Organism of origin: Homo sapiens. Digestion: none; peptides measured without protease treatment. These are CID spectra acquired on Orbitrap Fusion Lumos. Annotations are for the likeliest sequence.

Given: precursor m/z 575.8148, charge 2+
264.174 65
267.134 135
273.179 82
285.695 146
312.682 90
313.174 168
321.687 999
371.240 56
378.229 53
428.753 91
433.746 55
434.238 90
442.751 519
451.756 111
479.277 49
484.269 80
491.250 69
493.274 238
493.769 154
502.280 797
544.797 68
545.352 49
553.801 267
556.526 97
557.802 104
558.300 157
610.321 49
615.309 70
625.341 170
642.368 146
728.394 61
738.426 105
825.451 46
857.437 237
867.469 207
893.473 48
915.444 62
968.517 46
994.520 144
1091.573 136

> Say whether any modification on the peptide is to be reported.
No modification to report.

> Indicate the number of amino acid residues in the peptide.
The peptide has 9 residues.

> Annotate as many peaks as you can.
[(321.687, "b5^2"), (442.751, "b7^2"), (493.274, "b8^2"), (867.469, "b7-NH3"), (625.341, "b5-NH3"), (313.174, "b5-NH3^2"), (642.368, "b5"), (994.520, "y8"), (267.134, "y2"), (738.426, "b6-NH3"), (434.238, "b7-NH3^2"), (312.682, "b5-H2O^2"), (484.269, "b8-H2O^2"), (491.250, "y4-H2O"), (264.174, "b4^2"), (371.240, "b3"), (433.746, "b7-H2O^2"), (378.229, "b6^2"), (893.473, "y7"), (968.517, "b8-NH3")]

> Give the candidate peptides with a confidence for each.
RTLRDIETF (confident, 99%)